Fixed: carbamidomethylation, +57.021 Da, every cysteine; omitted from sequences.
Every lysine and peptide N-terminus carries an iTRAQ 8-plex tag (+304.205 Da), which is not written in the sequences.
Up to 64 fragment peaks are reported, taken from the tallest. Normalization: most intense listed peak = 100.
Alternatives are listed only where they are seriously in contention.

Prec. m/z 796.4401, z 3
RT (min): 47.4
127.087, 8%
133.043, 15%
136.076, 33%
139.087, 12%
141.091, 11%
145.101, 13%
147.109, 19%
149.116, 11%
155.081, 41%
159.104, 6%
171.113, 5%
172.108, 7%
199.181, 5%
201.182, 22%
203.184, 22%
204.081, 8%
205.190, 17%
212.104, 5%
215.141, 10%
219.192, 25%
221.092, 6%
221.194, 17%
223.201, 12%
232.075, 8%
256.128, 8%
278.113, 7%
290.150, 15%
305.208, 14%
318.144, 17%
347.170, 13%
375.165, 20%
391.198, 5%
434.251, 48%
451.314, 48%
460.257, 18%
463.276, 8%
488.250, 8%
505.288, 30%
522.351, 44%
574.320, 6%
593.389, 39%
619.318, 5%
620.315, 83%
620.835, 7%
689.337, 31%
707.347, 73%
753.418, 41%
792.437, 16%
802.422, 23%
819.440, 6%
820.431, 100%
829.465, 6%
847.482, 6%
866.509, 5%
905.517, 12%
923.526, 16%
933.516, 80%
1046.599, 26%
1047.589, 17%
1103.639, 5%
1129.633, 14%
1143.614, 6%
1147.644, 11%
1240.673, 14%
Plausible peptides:
#1 EAN(deam)SIIITPGYGLCAAK | secure
Modifications: deamidation on N3; Molecular formula: C92[13C]14H175N25[15N]2O32S; Precursor mass error: -1.8 ppm; Backbone bonds with an ion: 15 of 16; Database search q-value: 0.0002; Neutral mass: 2386.298 Da
Matched peaks:
451.314 y1
522.351 y2
593.389 y3
753.418 y4
866.509 y5
923.526 y6
1143.614 y8
1240.673 y9
620.835 y9²⁺
434.251 b1
505.288 b2
620.315 b3
707.347 b4
820.431 b5
933.516 b6
1046.599 b7
1147.644 b8
689.337 b4-H2O
802.422 b5-H2O
1129.633 b8-H2O
792.437 a5
905.517 a6
127.087 int(PG-CO)
155.081 int(PG)
171.113 int(GL)
204.081 int(CA-CO)
221.092 int(GY)
232.075 int(CA)
256.128 int(TPG)
278.113 int(GYG)
318.144 int(PGY)
375.165 int(PGYG)
391.198 int(GYGL)
488.250 int(PGYGL)
133.043 immonium C(cam)
136.076 immonium Y
305.208 tag ion

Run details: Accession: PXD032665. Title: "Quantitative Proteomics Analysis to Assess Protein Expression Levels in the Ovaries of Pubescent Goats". Material from Capra hircus was analysed. Sample conditions: strain: Anhui white goat; material: ovary; itraq mix: prepubertal and pubertal ovaries. The enzyme used for digestion was trypsin. Instrument | Q Exactive HF.